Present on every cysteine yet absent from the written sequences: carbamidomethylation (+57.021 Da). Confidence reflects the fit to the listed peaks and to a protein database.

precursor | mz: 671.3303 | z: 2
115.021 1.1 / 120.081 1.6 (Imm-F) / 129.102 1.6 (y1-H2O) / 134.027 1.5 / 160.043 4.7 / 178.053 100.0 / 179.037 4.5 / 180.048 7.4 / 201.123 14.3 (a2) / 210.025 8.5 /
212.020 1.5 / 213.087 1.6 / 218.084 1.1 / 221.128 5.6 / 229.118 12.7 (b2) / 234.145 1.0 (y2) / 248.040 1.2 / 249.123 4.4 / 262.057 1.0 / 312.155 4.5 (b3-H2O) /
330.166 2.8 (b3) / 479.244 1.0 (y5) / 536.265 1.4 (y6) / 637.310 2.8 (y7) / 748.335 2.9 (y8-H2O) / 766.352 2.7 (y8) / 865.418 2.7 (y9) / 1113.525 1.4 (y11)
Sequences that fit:
- VETFVETGSGTSK (confidence 0.99)
Calculated monoisotopic mass: 1340.6460 Da
Mass error: +0.1 ppm
Explained intensity: 27%
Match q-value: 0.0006
Observed mass: 1340.646 Da
Stretches of unproven order: V1-E2, S9-T11, S12-K13

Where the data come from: The sample was prepared from Xenopus laevis. Conditions of this sample: material: oocyte lysate, cross-linked, size-exclusion void-volume fractions; time: stage II oocyte. Proteolysis was carried out with trypsin. Analysis was carried out on Q Exactive.